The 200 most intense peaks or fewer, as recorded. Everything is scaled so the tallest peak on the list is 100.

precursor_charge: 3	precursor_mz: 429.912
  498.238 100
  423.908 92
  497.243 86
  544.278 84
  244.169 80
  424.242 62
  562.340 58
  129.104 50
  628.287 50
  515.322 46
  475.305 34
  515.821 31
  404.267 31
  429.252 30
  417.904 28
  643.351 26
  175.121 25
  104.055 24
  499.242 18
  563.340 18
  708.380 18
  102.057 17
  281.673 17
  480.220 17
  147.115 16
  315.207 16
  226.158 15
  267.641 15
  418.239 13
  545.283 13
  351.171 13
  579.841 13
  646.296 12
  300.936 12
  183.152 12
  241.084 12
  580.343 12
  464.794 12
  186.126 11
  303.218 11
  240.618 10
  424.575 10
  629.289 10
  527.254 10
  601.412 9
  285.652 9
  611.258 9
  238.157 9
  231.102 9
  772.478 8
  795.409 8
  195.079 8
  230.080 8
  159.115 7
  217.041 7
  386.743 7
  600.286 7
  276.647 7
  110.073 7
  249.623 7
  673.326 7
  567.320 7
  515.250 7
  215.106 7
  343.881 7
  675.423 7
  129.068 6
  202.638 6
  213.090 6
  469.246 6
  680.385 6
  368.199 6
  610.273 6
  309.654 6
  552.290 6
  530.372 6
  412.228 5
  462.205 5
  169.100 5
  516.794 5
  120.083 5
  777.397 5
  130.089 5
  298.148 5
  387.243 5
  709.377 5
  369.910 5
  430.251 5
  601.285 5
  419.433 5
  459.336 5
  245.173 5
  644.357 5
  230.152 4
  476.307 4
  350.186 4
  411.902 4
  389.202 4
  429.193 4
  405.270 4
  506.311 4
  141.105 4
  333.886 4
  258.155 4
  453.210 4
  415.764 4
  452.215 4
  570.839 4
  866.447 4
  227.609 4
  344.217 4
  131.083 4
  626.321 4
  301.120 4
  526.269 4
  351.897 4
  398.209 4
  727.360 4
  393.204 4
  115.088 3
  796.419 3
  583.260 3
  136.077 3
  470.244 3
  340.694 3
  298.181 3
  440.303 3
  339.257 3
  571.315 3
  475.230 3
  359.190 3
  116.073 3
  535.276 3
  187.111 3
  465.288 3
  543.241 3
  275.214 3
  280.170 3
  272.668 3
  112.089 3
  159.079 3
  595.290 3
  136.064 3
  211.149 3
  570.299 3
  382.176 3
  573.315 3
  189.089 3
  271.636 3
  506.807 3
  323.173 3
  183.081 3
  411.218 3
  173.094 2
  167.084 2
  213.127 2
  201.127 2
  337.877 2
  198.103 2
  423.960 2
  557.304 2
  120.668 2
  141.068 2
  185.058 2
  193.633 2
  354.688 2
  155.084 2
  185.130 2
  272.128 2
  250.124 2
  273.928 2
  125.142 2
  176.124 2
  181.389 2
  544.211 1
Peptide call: EETRPLSATKR (0.99)
Chemical formula: C53H94N18O19; Cleavages seen: 10 of 10; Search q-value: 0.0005; From protein: Small ribosomal subunit protein uS17 (rpsQ, A0A1D2KD04); Location: 64-74; Taxon: Brochothrix thermosphacta; Peptide ends: one end was not made by the enzyme
Annotation:
mz,ion
175.121,y1
303.218,y2
404.267,y3
202.638,y3++
475.305,y4
238.157,y4++
562.340,y5
281.673,y5++
675.423,y6
772.478,y7
386.743,y7++
464.794,y8++
515.322,y9++
343.881,y9+++
579.841,y10++
557.304,b10++
193.633,y3-H2O++
272.668,y5-H2O++
506.311,y9-H2O++
570.839,y10-H2O++
241.084,b2-H2O
498.238,b4-H2O
249.623,b4-H2O++
595.290,b5-H2O
298.148,b5-H2O++
708.380,b6-H2O
795.409,b7-H2O
398.209,b7-H2O++
866.447,b8-H2O
102.057,a1
231.102,a2
423.908,prec-H2O+++
280.170,internal-PLS-H2O
298.181,internal-PLS
112.089,Imm-R-NH3
176.124,y1 iso1
250.124,b4-H2O++ iso1
344.217,y9+++ iso1
387.243,y7++ iso1
405.270,y3 iso1
424.242,prec-H2O+++ iso1
424.575,prec-H2O+++ iso2
476.307,y4 iso1
499.242,b4-H2O iso1
515.821,y9++ iso1
563.340,y5 iso1
580.343,y10++ iso1
709.377,b6-H2O iso1
796.419,b7-H2O iso1

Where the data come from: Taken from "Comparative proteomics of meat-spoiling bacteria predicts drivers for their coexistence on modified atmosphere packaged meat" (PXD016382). Recorded for this sample: material: bacterial cells; medium: meat simulation medium; time: exponential growth phase. Digestion enzyme: trypsin. Precursors were fragmented using HCD; instrument: Q Exactive HF-X.